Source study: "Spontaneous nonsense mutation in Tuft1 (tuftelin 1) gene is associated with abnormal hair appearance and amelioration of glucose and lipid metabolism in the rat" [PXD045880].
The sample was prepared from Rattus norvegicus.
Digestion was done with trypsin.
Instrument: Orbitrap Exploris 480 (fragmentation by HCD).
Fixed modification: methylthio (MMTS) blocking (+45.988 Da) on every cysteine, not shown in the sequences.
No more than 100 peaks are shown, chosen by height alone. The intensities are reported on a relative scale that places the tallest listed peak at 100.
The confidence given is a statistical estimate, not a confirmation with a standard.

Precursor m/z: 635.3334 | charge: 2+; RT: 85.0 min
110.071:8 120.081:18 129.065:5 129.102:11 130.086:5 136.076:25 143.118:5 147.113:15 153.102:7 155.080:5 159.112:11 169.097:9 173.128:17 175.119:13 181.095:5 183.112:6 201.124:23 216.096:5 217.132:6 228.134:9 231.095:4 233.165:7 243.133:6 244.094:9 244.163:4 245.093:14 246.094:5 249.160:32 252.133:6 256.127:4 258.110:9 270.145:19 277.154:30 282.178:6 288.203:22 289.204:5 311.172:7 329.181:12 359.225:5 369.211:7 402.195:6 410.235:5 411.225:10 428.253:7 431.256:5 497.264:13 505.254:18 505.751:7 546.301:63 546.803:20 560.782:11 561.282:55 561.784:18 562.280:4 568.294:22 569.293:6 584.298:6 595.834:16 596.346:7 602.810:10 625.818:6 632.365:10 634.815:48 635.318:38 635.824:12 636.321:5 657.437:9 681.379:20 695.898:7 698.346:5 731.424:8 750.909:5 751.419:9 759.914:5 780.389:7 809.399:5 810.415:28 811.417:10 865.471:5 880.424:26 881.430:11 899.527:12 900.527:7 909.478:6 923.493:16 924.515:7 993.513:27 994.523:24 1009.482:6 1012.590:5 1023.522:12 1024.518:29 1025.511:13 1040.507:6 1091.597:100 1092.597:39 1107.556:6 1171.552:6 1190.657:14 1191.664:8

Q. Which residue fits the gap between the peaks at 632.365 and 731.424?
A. gap=99.059; residue=valine (V); residue mass=99.068

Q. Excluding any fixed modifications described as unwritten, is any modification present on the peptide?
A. The answer is no.

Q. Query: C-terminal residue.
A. K = lysine.

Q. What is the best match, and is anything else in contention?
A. LYLCVSSPTIK
P(correct): 99%

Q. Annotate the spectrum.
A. 147.113: y1 +K, 632.365: y6, 731.424: y7 +V, 880.424: y8 +C, 993.513: y9 +L, 497.264: y9++, 277.154: b2 +LY, 129.102: y1-H2O, 130.086: y1-NH3, 249.160: a2, 136.076: Imm-Y, 881.430: y8 isotope, 994.523: y9 isotope
Looks chimeric with: ISSVQSIVPALEIANAHR, 3+, precursor 635.69. Ions: 175.119: y1, 201.124: b2, 568.294: y5, 681.379: y6, 1091.597: y10, 1190.657: y11